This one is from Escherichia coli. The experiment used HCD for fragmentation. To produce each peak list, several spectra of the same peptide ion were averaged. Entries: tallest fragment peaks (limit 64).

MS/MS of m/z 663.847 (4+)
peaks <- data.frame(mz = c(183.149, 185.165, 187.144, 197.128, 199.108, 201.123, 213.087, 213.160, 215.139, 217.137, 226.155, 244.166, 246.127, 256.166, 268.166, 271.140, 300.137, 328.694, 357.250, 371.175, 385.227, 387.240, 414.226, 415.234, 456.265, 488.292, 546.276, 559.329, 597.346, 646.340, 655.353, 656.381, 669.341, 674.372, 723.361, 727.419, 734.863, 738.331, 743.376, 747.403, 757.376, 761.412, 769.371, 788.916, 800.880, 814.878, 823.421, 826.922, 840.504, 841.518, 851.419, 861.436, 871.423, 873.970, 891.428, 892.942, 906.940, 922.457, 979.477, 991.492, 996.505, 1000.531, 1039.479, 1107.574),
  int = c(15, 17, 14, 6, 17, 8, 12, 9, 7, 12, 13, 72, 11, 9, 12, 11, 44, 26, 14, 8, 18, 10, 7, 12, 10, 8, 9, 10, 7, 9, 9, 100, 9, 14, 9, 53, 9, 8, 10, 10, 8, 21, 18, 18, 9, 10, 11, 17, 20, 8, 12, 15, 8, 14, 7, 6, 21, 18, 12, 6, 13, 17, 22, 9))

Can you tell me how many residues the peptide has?
Number of residues: 25.

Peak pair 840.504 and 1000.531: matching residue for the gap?
The observed gap, 160.027, agrees with the residue mass of cysteine (C) with carbamidomethylation, 160.031.

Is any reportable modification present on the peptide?
Affirmative: carbamidomethylation on C17.

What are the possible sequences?
- ALAQAMHQAGKPLGFMC[Carbamidomethyl]IAPAMLPK | 99%

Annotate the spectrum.
226.155 y2-18; 244.166 y2; 256.166 b3; 268.166 internal-PLG; 271.140 internal-AQA; 300.137 internal-PAM; 328.694 y6^2; 357.250 y3; 371.175 internal-APAM; 415.234 internal-PLGF; 488.292 y4; 546.276 internal-PLGFM; 559.329 y5; 656.381 y6; 723.361 b7; 727.419 y7; 823.421 y23^3; 826.922 b16^2; 840.504 y8; 841.518 y8 iso1; 851.419 b8; 906.940 b17^2; 922.457 b9; 979.477 b10; 1000.531 y9; 1107.574 b11

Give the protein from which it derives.
Glyoxalase ElbB (elbB, P0ABU5), residues 119 to 143.

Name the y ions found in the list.
y2, y3, y4, y5, y6, y7, y8, y9 and y23.